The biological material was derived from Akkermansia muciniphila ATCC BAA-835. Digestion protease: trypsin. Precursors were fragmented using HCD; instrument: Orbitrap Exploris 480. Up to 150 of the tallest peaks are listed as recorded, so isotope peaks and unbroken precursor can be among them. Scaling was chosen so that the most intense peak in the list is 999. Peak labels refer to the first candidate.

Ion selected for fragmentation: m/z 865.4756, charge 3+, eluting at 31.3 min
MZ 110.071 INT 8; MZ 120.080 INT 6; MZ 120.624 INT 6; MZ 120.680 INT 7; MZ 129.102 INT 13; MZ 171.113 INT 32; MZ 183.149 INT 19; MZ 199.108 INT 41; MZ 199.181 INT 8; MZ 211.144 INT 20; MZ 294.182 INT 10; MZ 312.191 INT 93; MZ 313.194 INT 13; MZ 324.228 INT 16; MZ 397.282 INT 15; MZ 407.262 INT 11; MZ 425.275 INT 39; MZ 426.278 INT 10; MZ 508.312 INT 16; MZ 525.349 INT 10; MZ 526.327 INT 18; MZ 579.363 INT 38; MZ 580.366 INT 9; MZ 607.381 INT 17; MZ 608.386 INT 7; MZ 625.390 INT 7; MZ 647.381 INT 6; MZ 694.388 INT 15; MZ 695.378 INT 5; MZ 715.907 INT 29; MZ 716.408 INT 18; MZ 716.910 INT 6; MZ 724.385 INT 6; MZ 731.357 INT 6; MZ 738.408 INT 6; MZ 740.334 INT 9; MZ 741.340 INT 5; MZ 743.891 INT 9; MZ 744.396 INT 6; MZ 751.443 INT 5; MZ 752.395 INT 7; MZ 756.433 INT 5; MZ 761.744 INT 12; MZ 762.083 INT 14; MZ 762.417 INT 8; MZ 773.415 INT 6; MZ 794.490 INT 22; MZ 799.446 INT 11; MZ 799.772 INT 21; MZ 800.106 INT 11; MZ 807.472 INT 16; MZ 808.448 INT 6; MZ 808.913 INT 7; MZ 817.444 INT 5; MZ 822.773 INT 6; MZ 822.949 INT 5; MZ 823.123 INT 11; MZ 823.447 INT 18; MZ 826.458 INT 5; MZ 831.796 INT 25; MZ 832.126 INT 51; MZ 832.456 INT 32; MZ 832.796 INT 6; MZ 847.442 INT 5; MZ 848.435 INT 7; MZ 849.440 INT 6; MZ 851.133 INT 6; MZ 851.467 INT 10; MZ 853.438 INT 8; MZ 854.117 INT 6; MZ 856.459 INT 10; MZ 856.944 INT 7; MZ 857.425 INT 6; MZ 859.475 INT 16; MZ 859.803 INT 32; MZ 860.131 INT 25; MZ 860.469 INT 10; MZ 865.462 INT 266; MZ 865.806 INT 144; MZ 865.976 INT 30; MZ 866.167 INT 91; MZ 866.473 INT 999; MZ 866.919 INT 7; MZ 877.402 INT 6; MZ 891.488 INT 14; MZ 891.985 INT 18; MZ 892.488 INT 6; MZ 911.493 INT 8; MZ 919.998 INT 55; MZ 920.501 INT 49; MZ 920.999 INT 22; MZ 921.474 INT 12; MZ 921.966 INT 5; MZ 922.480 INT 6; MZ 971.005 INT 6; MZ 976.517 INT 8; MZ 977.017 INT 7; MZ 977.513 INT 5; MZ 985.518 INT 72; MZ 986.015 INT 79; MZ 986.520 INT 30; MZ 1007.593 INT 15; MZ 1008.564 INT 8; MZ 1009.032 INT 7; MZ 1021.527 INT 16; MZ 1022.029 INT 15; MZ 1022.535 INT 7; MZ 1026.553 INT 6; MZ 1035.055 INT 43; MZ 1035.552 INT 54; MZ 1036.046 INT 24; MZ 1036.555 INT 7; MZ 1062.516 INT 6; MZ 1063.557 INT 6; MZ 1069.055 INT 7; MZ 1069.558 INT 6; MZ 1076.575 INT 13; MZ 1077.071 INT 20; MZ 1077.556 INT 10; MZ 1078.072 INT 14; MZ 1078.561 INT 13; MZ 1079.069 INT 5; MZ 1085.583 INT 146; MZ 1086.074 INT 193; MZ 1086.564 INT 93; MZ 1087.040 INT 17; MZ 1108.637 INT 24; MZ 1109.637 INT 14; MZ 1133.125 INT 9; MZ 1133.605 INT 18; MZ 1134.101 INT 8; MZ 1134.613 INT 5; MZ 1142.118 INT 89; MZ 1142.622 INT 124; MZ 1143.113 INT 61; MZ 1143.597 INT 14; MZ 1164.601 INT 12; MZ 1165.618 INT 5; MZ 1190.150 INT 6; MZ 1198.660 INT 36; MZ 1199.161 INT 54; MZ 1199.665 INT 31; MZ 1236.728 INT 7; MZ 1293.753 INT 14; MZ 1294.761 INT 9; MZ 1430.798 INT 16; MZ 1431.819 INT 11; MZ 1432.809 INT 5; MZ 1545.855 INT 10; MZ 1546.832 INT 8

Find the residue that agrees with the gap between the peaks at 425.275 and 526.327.
The two peaks differ by 101.052; this matches threonine (T), residue mass 101.048.

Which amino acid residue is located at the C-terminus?
Lysine (K).

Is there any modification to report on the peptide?
Negative.

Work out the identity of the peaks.
110.071 → imm(H)
129.102 → y1-H2O+
171.113 → a2+
183.149 → internal-PI-CO
199.108 → b2+
211.144 → internal-PI
294.182 → b3-H2O+
312.191 → b3+
313.194 → b3+ 13C
324.228 → internal-PII
397.282 → a4+
407.262 → b4-H2O+
425.275 → b4+
426.278 → b4+ 13C
508.312 → b5-H2O+
526.327 → b5+
579.363 → y4+
580.366 → y4+ 13C
607.381 → b6-H2O+
608.386 → b6-H2O+ 13C
625.390 → b6+
647.381 → y11++
694.388 → y5+
715.907 → y12++
716.408 → y12++ 13C
716.910 → y12++ 13C2
743.891 → b14++
744.396 → b14++ 13C
756.433 → b7+
761.744 → y20+++
762.083 → y20+++ 13C
762.417 → y20+++ 13C2
773.415 → y13++
799.446 → y21+++
807.472 → y6+
822.949 → y14++
831.796 → y22+++
832.126 → y22+++ 13C
832.456 → y22+++ 13C2
832.796 → y22+++ 13C3
859.475 → precursor-H2O+++
859.803 → precursor-NH3+++
860.131 → precursor-NH3+++ 13C
860.469 → precursor-NH3+++ 13C2
891.488 → y15++
891.985 → y15++ 13C
892.488 → y15++ 13C2
911.493 → y16-NH3++
919.998 → y16++
920.501 → y16++ 13C
920.999 → y16++ 13C2
976.517 → y17-H2O++
977.017 → y17-H2O++ 13C
977.513 → y17-H2O++ 13C2
985.518 → y17++
986.015 → y17++ 13C
986.520 → y17++ 13C2
1007.593 → y8+
1026.553 → y18-NH3++
1035.055 → y18++
1035.552 → y18++ 13C
1036.046 → y18++ 13C2
1036.555 → y18++ 13C3
1076.575 → y19-H2O++
1077.071 → y19-NH3++
1085.583 → y19++
1108.637 → y9+
1109.637 → y9+ 13C
1133.125 → y20-H2O++
1133.605 → y20-NH3++
1134.101 → y20-NH3++ 13C
1142.118 → y20++
1142.622 → y20++ 13C
1164.601 → b11+
1198.660 → y21++
1199.161 → y21++ 13C
1199.665 → y21++ 13C2
1236.728 → y10+
1293.753 → y11+
1294.761 → y11+ 13C
1430.798 → y12+
1545.855 → y13+

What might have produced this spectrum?
TPIITVMGHVDHGKTSLLDYIRK
Confidence in the match: 0.99
Other possibilities: none in contention